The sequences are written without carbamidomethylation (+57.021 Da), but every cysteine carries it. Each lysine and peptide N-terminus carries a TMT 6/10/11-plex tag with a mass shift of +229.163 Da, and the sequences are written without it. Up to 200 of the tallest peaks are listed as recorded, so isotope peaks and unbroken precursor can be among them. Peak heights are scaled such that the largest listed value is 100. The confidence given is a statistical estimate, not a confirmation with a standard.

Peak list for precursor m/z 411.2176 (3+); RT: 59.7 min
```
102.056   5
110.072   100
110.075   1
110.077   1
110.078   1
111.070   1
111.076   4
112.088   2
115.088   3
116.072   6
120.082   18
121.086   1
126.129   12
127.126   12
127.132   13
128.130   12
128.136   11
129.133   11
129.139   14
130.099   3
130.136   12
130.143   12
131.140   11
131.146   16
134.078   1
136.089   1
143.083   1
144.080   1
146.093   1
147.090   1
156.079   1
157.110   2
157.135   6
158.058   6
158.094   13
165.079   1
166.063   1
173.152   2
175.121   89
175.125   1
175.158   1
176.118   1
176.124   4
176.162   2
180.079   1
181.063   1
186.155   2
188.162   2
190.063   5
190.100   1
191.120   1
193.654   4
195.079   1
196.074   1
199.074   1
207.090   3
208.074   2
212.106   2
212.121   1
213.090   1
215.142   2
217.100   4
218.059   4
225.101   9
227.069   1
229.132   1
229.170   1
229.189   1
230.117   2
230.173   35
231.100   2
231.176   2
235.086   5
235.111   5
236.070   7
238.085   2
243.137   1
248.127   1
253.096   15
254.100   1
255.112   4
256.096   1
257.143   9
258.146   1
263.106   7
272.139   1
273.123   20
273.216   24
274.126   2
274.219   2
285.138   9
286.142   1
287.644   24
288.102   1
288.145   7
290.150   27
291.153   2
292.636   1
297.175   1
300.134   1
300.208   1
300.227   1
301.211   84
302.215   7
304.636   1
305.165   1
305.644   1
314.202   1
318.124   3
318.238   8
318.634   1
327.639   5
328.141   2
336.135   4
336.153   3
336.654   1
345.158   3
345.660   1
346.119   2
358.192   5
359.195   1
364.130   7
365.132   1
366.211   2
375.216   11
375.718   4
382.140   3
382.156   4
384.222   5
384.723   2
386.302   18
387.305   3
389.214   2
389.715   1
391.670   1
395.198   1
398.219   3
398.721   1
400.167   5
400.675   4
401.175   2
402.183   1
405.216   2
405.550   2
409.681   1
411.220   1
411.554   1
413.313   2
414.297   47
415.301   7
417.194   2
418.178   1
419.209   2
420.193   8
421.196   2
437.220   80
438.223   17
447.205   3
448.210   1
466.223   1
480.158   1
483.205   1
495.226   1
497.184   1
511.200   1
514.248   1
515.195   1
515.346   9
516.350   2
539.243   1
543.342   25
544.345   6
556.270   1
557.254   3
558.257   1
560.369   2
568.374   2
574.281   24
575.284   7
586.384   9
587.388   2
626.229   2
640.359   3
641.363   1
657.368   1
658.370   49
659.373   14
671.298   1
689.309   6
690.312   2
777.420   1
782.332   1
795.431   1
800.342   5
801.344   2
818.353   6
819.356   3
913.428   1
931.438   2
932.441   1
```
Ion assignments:
mz,ion
175.121,y(1) +R
290.150,y(2) +D
437.220,y(3) +F
574.281,y(4) +H
287.644,y(4) 2+
689.309,y(5) +D
345.158,y(5) 2+
818.353,y(6) +E
931.438,y(7) +I
466.223,y(7) 2+
301.211,b(1) +A
414.297,b(2) +I
543.342,b(3) +E
658.370,b(4) +D
795.431,b(5) +H
398.219,b(5) 2+
157.110,y(1)-H2O
158.094,y(1)-NH3
272.139,y(2)-H2O
273.123,y(2)-NH3
419.209,y(3)-H2O
420.193,y(3)-NH3
556.270,y(4)-H2O
557.254,y(4)-NH3
671.298,y(5)-H2O
336.153,y(5)-H2O 2+
800.342,y(6)-H2O
400.675,y(6)-H2O 2+
913.428,y(7)-H2O
640.359,b(4)-H2O
777.420,b(5)-H2O
389.214,b(5)-H2O 2+
273.216,a(1)
386.302,a(2)
515.346,a(3)
405.216,precursor-H2O 3+
411.220,precursor 3+
215.142,int IE-CO
225.101,int DH-CO
235.111,int FD-CO
243.137,int IE
253.096,int DH
257.143,int HF-CO
263.106,int FD
285.138,int HF
364.130,int EDH-H2O
382.140,int EDH
400.167,int DHF
495.226,int IEDH
515.195,int DHFD
102.056,imm(E)
110.072,imm(H)
112.088,imm(R-NH3)
120.082,imm(F)
230.173,intact tag
126.129,reporter
127.126,reporter
127.132,reporter
128.130,reporter
128.136,reporter
129.133,reporter
129.139,reporter
130.136,reporter
130.143,reporter
131.140,reporter
131.146,reporter
121.086,imm(F) isotope
231.176,intact tag isotope
254.100,int DH isotope
258.146,int HF-CO isotope
274.126,y(2)-NH3 isotope
274.219,a(1) isotope
286.142,int HF isotope
288.145,y(4) 2+ isotope
291.153,y(2) isotope
302.215,b(1) isotope
336.654,y(5)-H2O 2+ isotope
345.660,y(5) 2+ isotope
365.132,int EDH-H2O isotope
387.305,a(2) isotope
389.715,b(5)-H2O 2+ isotope
398.721,b(5) 2+ isotope
401.175,y(6)-H2O 2+ isotope
405.550,precursor-H2O 3+ isotope
411.554,precursor 3+ isotope
415.301,b(2) isotope
421.196,y(3)-NH3 isotope
438.223,y(3) isotope
516.350,a(3) isotope
544.345,b(3) isotope
558.257,y(4)-NH3 isotope
575.284,y(4) isotope
641.363,b(4)-H2O isotope
659.373,b(4) isotope
690.312,y(5) isotope
801.344,y(6)-H2O isotope
819.356,y(6) isotope
932.441,y(7) isotope
Ranking:
1) AIEDHFDR	almost certain
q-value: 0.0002
From protein: UTP--glucose-1-phosphate uridylyltransferase (Dhaf_4514, B8FWL7)

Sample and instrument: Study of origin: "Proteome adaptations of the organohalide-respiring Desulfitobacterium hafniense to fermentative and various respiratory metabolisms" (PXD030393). The sample analysed here came from Desulfitobacterium hafniense DCB-2. The protease used was trypsin. Which instrument and fragmentation? Orbitrap Fusion Lumos and HCD.